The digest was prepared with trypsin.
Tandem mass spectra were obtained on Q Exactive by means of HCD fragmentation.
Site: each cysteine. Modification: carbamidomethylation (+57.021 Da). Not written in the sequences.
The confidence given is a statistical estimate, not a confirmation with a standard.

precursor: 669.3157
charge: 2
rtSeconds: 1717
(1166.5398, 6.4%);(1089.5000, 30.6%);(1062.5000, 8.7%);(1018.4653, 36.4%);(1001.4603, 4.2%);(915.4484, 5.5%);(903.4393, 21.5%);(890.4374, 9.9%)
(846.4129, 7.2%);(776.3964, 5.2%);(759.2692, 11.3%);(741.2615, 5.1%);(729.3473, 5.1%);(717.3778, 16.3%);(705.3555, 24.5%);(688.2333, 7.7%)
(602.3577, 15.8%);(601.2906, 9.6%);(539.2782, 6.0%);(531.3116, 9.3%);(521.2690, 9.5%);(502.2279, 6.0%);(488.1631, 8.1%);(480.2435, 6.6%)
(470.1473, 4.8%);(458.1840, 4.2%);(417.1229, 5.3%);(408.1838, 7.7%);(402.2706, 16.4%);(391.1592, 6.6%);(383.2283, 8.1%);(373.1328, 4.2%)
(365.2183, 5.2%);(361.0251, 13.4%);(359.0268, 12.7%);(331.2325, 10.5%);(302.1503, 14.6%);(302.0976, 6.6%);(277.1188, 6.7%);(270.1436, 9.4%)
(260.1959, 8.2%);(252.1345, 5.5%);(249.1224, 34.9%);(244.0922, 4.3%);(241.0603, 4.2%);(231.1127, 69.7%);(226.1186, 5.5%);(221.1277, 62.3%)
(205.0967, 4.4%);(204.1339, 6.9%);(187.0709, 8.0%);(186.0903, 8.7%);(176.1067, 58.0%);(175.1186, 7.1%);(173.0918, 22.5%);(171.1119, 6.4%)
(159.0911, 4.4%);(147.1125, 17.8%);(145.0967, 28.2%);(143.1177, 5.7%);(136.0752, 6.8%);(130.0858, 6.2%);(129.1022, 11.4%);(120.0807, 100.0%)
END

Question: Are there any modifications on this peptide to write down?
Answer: Yes, as follows: deamidation on N4.

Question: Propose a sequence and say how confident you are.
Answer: FTAN[Deamidated]GEDAEAALK
Reliability: 99%
Alternatives: -

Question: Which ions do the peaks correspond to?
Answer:
- Imm-F, 120.0807
- y1-H2O, 129.1022
- y1-NH3, 130.0858
- internal TA-CO, 145.0967
- y1, 147.1125
- internal TA, 173.0918
- internal AN[Deamidated], 187.0709
- a2, 221.1277
- b2-H2O, 231.1127
- internal AN[Deamidated]G, 244.0922
- b2, 249.1224
- y2, 260.1959
- internal N[Deamidated]GE, 302.0976
- b3-H2O, 302.1503
- y3, 331.2325
- internal AN[Deamidated]GE, 373.1328
- y4, 402.2706
- internal N[Deamidated]GED, 417.1229
- y5, 531.3116
- y7, 717.3778
- y8, 846.4129
- y9, 903.4393
- y10, 1018.4653
- y11, 1089.5000

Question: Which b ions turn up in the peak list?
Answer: b2.

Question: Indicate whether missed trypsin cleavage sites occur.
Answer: Zero.

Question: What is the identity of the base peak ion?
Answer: What appears at m/z 120.0807 is Imm-F, namely the immonium ion of phenylalanine.

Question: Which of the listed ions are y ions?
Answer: y1, y2, y3, y4, y5, y7, y8, y9, y10 and y11.